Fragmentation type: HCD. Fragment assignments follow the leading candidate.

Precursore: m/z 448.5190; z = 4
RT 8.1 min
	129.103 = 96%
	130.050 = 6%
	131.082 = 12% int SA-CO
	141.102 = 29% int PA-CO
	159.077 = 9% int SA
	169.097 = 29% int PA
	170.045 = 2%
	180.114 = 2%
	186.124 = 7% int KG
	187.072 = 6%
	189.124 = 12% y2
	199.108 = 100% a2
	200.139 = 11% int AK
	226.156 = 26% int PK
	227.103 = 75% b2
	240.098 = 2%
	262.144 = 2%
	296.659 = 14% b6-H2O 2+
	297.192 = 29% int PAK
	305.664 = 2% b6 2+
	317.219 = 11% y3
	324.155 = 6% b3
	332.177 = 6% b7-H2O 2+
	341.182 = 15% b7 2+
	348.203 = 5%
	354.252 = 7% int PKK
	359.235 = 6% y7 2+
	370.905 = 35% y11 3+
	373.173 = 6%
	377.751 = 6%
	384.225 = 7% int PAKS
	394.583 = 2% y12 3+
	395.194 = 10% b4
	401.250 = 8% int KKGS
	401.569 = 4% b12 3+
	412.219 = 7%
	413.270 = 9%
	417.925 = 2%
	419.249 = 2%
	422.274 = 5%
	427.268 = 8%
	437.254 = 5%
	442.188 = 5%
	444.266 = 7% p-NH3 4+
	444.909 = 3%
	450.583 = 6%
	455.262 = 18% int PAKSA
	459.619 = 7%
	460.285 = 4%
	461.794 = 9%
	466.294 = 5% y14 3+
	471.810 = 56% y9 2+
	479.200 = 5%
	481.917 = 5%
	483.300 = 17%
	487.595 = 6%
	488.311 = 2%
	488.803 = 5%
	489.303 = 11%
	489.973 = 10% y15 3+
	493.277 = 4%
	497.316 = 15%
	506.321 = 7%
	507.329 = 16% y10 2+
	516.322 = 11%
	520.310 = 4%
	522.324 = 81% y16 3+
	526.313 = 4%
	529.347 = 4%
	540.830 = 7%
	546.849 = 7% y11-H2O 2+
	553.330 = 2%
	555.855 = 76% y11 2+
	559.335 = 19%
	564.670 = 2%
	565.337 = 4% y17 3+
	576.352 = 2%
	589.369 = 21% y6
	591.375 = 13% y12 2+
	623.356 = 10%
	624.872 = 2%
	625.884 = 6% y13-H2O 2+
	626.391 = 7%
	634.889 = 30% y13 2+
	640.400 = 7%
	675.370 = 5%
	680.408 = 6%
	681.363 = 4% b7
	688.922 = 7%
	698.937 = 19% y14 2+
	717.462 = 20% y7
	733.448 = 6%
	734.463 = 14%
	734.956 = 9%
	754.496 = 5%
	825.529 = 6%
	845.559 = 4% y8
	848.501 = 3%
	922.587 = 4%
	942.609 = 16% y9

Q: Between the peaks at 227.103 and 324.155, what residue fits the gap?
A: Between the peaks lies a gap of 97.052, matching proline (P), for which the residue mass is 97.053.

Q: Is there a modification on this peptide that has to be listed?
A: No modifications to list.

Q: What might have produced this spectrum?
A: PEPAKSAPAPKKGSKKAV
Probability: 99%
Could also be: nothing close

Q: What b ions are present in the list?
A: b2, b3, b4, b6, b7 and b12.

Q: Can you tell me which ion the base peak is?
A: You are looking at a2 at m/z 199.108, which corresponds to the first 2 residues (PE), charge 1+, minus CO.